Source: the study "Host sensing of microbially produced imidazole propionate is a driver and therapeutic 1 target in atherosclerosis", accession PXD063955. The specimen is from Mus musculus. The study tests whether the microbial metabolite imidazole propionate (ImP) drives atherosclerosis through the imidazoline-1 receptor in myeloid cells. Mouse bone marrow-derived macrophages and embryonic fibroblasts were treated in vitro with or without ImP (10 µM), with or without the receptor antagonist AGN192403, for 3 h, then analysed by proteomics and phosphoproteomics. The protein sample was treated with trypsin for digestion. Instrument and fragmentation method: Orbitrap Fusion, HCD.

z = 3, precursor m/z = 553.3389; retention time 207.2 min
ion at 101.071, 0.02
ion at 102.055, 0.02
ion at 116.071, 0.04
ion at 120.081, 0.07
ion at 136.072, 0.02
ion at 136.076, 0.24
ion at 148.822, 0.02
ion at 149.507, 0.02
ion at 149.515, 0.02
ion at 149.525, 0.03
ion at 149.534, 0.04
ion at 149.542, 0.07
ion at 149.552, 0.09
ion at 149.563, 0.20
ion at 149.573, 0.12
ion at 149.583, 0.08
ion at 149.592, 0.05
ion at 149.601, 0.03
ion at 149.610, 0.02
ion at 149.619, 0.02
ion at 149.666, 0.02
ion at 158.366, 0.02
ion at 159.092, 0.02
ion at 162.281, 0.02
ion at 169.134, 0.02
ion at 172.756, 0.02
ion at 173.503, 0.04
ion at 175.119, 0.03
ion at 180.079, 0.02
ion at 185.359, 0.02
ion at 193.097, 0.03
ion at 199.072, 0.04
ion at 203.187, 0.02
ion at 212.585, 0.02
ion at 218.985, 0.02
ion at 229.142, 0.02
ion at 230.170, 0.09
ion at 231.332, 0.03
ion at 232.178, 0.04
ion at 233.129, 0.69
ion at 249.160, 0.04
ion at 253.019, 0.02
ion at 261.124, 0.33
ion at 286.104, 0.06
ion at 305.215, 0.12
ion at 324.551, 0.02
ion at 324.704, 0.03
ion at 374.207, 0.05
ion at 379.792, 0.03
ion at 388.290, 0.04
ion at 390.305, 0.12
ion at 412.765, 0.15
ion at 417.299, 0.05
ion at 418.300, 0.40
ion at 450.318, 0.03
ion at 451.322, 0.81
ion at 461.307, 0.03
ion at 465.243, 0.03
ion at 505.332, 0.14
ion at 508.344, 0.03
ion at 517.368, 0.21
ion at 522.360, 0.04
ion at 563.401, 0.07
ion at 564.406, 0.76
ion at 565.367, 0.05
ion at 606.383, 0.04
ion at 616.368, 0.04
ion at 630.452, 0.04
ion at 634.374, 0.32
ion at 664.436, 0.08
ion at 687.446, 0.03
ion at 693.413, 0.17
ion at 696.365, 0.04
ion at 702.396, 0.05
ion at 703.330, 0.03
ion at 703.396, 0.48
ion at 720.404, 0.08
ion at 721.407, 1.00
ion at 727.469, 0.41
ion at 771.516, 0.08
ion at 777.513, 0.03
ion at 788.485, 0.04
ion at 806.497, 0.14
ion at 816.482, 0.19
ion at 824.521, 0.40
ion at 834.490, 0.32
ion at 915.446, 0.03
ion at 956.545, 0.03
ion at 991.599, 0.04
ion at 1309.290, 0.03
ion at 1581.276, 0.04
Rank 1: (tmtpro)-ISESIPYLK(tmtpro) [0.99]
Mods: a TMTpro tag on the N-terminus and a TMTpro tag on K9
Calculated mass: 1656.9948 Da
Precursor error: +0.1 ppm
Share of listed intensity explained: 72%
Cleavages seen: 8 of 8
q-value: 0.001
Protein: Aspartyl/asparaginyl beta-hydroxylase (Asph, Q8BSY0)
Stretches of unproven order: none
Assigned peaks: 451.322: y1 | 564.406: y2 | 727.469: y3 | 824.521: y4 | 412.765: y4^2+ | 418.300: b1 | 505.332: b2 | 634.374: b3 | 721.407: b4 | 834.490: b5 | 616.368: b3-H2O | 703.396: b4-H2O | 816.482: b5-H2O | 390.305: a1 | 606.383: a3 | 693.413: a4 | 806.497: a5 | 233.129: int. PY-CO | 261.124: int. PY | 374.207: int. IPY | 102.055: immonium E | 136.076: immonium Y | 305.215: tag ion